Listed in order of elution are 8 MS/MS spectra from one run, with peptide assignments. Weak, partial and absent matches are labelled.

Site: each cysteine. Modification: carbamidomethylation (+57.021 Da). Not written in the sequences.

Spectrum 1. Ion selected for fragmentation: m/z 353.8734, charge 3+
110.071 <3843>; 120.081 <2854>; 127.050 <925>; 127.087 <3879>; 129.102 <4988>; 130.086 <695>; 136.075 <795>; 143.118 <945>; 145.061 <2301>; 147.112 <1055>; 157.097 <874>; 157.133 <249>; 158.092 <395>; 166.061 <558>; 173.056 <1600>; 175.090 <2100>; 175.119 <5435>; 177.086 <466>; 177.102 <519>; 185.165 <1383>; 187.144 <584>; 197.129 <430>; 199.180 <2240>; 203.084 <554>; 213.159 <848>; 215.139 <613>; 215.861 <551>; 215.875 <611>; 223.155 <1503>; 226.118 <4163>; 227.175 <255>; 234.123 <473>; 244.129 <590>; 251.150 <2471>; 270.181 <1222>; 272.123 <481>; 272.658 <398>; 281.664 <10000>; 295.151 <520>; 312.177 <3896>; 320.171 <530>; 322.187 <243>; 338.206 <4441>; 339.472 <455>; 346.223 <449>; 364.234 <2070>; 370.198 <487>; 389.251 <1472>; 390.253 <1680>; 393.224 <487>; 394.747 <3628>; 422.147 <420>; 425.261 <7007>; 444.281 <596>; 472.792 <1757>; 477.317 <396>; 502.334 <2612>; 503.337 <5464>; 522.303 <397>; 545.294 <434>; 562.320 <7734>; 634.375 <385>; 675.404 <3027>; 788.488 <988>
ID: N(deam)GVLLHIHR
Certainty: 0.99
PTMs: deamidation on N1; Theoretical neutral mass: 1058.5985 Da; Precursor error: -0.1 ppm
Assigned peaks: {"y1": 175.119, "y2": 312.177, "y3": 425.261, "y4": 562.320, "y4^2+": 281.664, "y5": 675.404, "y5^2+": 338.206, "y6": 788.488, "y6^2+": 394.747, "y7^2+": 444.281, "y8^2+": 472.792, "b2": 173.056, "b3": 272.123, "y1-17": 158.092, "y2-17": 295.151, "y4-17": 545.294, "a2": 145.061, "a3": 244.129, "GV-28 internal": 129.102, "GV internal": 157.097, "VL-28 internal": 185.165, "LL-28 internal": 199.180, "VL internal": 213.159, "LH-28 internal": 223.155, "LL internal": 227.175, "LH internal": 251.150, "GVL internal": 270.181, "LLH internal": 364.234, "LLHI internal": 477.317, "imm(H)": 110.071}

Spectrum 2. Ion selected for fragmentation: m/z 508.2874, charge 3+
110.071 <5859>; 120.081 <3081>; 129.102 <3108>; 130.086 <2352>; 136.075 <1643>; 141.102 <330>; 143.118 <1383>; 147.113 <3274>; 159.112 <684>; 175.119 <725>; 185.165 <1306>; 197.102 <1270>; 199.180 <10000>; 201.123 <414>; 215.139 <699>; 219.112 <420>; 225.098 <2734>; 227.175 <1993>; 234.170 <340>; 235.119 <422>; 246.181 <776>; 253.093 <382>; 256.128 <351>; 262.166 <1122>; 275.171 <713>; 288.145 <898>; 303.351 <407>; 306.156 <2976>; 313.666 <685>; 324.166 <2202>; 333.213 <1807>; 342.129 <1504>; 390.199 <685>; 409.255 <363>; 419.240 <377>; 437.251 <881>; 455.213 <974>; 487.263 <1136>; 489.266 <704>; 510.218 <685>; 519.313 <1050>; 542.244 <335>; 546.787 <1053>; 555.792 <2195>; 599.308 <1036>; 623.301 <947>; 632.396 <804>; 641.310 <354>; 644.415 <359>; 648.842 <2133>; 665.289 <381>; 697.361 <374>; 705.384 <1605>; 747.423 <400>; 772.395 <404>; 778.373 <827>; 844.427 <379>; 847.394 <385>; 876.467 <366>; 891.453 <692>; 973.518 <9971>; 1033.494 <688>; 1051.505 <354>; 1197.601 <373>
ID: unassigned

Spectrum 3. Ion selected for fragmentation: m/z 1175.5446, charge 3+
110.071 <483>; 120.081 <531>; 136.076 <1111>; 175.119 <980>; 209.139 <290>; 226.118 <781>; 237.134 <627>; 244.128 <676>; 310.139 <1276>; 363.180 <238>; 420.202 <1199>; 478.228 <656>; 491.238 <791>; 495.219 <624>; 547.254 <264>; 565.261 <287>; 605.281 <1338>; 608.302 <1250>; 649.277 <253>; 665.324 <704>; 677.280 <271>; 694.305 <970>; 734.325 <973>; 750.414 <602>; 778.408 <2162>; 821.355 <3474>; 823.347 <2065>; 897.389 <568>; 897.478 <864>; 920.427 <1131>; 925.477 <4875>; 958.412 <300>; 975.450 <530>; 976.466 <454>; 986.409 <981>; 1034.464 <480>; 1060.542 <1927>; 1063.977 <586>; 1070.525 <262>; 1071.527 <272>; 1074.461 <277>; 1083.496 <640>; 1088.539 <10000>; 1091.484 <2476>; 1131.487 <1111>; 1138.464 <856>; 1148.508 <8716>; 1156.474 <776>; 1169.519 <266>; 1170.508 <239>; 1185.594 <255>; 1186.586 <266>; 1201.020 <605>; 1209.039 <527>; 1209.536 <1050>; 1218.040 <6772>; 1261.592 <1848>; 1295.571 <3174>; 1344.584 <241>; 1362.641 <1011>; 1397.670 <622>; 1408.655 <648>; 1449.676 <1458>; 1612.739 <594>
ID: HVEELGLFYPPDPASEEYSTLGGNVSENAGGMR isolated at M+2
Certainty: 0.99
PTMs: none; Theoretical neutral mass: 3521.6045 Da
Assigned peaks: {"y1": 175.119, "y3": 363.180, "y4": 420.202, "y5": 491.238, "y6": 605.281, "y7": 734.325, "y8": 821.355, "y9": 920.427, "y10": 1034.464, "y11": 1091.484, "y12": 1148.508, "y13": 1261.592, "y14": 1362.641, "y15": 1449.676, "y16": 1612.739, "y23^2+": 1169.519, "y24^2+": 1218.040, "b2": 237.134, "b4": 495.219, "b5": 608.302, "b6": 665.324, "b7": 778.408, "b8": 925.477, "b9": 1088.539, "b10": 1185.594, "b12": 1397.670, "y11-17": 1074.461, "y12-17": 1131.487, "y24-18^2+": 1209.039, "y24-17^2+": 1209.536, "b9-18": 1070.525, "a2": 209.139, "a7": 750.414, "a8": 897.478, "a9": 1060.542, "PPD internal": 310.139, "PPDPA internal": 478.228, "PPDPAS internal": 565.261, "PASEEY internal": 677.280, "imm(H)": 110.071, "imm(F)": 120.081, "imm(Y)": 136.076, "b9-18 isotope": 1071.527}

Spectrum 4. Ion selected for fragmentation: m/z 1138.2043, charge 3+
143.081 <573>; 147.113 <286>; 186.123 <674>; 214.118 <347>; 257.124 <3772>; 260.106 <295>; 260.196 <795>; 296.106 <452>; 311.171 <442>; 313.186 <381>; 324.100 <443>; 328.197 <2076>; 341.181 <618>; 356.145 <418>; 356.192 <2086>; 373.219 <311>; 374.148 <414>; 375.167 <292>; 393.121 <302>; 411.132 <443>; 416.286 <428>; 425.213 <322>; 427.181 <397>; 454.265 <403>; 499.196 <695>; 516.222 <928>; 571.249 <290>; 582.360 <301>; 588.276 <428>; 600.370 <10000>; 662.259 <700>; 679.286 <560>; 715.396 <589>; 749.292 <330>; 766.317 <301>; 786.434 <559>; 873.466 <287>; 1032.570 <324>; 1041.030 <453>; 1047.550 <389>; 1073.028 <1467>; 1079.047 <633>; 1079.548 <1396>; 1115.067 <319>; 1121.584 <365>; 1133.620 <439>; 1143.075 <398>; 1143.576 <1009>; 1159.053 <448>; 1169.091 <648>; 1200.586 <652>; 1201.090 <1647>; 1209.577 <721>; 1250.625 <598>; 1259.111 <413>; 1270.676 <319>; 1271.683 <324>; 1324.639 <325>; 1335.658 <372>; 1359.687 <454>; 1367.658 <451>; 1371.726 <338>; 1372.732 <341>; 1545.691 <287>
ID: AANVCYSMVNGAPEEAIMVTHTFSAD(me)ESGVLK
Certainty: 0.15
Close rivals: AANVCYSMVNGAPEEAIMVTHTFSADE(me)SGVLK (confidence 0.05); AANVCYSMVNGAPE(me)EAIMVTHTFSADESGVLK (confidence 0.05); AANVCYSMVNGAPEE(me)AIMVTHTFSADESGVLK (confidence 0.05); another sequence or form (confidence 0.70)
These differ only in where the modification sits.
Assigned peaks (best match): {"y1": 147.113, "y2": 260.196, "y4": 416.286, "y26^2+": 1367.658, "b2": 143.081, "b3": 257.124, "b4": 356.192, "b5": 516.222, "b6": 679.286, "b7": 766.317, "b5-17": 499.196, "b6-17": 662.259, "b7-17": 749.292, "a4": 328.197, "PEE internal": 356.145, "NVC internal": 374.148, "CYS-18 internal": 393.121, "CYS internal": 411.132, "APEE internal": 427.181}

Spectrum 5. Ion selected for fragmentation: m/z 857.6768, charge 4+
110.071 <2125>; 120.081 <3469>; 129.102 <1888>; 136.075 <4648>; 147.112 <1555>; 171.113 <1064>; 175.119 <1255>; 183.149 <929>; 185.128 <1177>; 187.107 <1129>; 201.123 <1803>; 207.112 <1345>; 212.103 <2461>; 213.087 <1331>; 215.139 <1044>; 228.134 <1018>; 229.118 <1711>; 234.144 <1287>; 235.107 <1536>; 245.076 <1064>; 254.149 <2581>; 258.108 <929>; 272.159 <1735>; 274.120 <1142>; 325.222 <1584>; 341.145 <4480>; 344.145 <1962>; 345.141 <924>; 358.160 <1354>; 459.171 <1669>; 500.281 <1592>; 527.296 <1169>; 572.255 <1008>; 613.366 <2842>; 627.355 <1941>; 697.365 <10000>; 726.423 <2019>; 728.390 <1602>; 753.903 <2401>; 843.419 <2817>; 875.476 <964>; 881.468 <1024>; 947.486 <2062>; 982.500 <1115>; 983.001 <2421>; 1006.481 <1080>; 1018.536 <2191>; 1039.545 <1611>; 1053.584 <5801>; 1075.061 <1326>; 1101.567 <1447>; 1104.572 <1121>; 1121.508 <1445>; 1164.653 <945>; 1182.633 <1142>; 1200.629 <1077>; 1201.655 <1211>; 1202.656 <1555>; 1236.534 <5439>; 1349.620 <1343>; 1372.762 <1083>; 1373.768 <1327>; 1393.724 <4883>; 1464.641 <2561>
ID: RTEIIDDYDDIDVEDLIPNEPMVVTITHR isolated at M+1
Certainty: 0.99
PTMs: none; Theoretical neutral mass: 3425.6661 Da
Assigned peaks: {"y1": 175.119, "y5": 627.355, "y6": 726.423, "y9": 1053.584, "y9^2+": 527.296, "y10": 1182.633, "y12": 1393.724, "y12^2+": 697.365, "y13^2+": 753.903, "b4": 500.281, "b5": 613.366, "b6": 728.390, "b7": 843.419, "b8": 1006.481, "b9": 1121.508, "b10": 1236.534, "b11": 1349.620, "b12": 1464.641, "VT internal": 201.123, "PN internal": 212.103, "TI internal": 215.139, "ID internal": 229.118, "ED internal": 245.076, "PNE internal": 341.145, "IDD internal": 344.145, "EDL internal": 358.160, "DDID internal": 459.171, "imm(H)": 110.071, "imm(Y)": 136.075}

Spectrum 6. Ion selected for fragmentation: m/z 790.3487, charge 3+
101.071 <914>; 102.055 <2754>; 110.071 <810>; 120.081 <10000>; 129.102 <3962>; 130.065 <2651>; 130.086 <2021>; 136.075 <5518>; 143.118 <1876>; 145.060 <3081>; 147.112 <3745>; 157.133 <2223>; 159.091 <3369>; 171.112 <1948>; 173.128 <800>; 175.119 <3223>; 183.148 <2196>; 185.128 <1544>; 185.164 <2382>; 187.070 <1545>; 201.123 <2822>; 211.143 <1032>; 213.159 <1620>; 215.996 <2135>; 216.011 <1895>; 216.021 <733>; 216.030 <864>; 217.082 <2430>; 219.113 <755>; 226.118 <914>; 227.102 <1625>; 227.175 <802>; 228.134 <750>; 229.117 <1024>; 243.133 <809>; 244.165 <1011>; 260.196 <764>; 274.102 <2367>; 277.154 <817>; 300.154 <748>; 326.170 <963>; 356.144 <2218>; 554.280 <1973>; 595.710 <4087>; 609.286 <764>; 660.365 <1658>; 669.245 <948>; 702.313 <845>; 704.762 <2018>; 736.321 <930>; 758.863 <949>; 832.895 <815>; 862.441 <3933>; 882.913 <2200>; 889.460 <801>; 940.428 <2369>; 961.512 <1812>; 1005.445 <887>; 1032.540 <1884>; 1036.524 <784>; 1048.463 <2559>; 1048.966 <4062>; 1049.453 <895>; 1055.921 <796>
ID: SGESEDTFIADFAVAMNTGQIK with a calcium ion in place of two protons (+37.947 Da); the site is not settled
Certainty: 0.90
Assigned peaks: {"y1": 147.112, "y2": 260.196, "y6": 660.365, "y8": 862.441, "y9": 961.512, "y10": 1032.540, "y13^2+": 702.313, "y14^2+": 758.863, "y16^2+": 882.913, "y17^2+": 940.428, "y19^2+": 1048.463, "b2": 145.060, "b3": 274.102, "y1-18": 129.102, "y1-17": 130.086, "imm(Q)": 101.071, "imm(E)": 102.055, "imm(F)": 120.081, "y19^2+ isotope": 1048.966}

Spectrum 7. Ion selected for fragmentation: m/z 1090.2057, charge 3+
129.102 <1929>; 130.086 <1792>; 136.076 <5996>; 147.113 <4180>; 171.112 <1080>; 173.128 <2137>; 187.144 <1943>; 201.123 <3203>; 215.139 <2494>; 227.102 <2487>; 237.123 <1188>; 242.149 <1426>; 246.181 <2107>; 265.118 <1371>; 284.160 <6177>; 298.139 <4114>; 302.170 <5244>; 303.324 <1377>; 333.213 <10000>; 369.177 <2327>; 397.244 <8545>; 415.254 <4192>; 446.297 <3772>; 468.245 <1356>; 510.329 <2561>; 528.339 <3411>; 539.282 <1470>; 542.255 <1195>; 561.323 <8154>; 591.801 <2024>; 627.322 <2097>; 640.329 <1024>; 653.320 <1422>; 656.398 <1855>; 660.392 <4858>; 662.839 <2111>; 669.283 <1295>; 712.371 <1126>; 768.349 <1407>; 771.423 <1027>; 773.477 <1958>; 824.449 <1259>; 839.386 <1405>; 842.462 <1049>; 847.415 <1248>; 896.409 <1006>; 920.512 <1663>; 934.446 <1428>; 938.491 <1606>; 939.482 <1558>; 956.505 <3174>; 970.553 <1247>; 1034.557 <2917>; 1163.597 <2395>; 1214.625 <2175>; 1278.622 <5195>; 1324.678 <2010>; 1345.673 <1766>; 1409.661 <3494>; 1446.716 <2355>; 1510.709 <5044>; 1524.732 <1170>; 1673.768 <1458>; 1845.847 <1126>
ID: SLTILQDANPEAAVATFTM(ox)DEN(deam)TVIDLMVK isolated at M+1
Certainty: 0.70
Close rivals: SLTILQDANPEAAVATFTM(ox)DENTVIDLMVK isolated at M+2 (confidence 0.15); SLTILQDANPEAAVATFTMDENTVIDLM(ox)VK isolated at M+2 (confidence 0.05)
Assigned peaks (best match): {"y1": 147.113, "y2": 246.181, "b2": 201.123, "b3": 302.170, "b4": 415.254, "b5": 528.339, "b6": 656.398, "b7": 771.423, "b8": 842.462, "b9": 956.505, "b13": 1324.678, "y1-18": 129.102, "y1-17": 130.086, "b3-18": 284.160, "b4-18": 397.244, "b5-18": 510.329, "b8-18": 824.449, "b9-18": 938.491, "b9-17": 939.482, "a2": 173.128, "AAV internal": 242.149, "PEA internal": 298.139, "PEAA internal": 369.177, "PEAAV internal": 468.245, "PEAAVA internal": 539.282}

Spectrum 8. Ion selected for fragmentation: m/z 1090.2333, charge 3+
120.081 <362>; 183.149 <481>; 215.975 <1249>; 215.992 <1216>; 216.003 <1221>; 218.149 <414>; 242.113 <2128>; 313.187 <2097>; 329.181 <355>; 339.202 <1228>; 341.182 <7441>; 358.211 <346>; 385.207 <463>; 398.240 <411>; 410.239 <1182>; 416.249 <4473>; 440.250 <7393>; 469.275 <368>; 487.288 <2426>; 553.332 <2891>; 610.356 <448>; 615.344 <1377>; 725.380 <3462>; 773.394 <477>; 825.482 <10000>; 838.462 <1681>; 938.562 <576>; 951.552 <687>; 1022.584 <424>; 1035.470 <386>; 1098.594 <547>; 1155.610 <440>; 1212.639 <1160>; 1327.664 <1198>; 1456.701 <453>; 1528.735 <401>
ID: (+26)-TGGVVIGDIIAPIFFNTAEDGGCIPIQAPTAK
Certainty: 0.90
PTMs: an acetaldehyde adduct on the N-terminus; Theoretical neutral mass: 3267.6850 Da; Precursor error: -2.1 ppm
Assigned peaks: {"y2": 218.149, "y4": 416.249, "y5": 487.288, "y6": 615.344, "y8": 825.482, "y9": 938.562, "y10": 1098.594, "y11": 1155.610, "y12": 1212.639, "y13": 1327.664, "y14": 1456.701, "b3": 242.113, "b4": 341.182, "b5": 440.250, "b6": 553.332, "b7": 610.356, "b8": 725.380, "b9": 838.462, "b10": 951.552, "b11": 1022.584, "y4-18": 398.240, "y5-18": 469.275, "a4": 313.187, "PIQ internal": 339.202, "PIF internal": 358.211, "VIGD internal": 385.207, "PIQA internal": 410.239, "imm(F)": 120.081}

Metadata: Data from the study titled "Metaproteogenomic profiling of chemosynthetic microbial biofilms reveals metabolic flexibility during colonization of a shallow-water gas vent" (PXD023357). The sample: organism: microbial mat metagenome (Epsilon- and Gammaproteobacteria); material: filamentous microbial biofilm; setting: shallow-water marine gas vent, about 3 m depth; extract: total protein, Laemmli buffer and urea, in-gel trypsin digest; method: label-free nanoLC-MS/MS, C18, Q Exactive HF, data-dependent acquisition. The digestion used trypsin.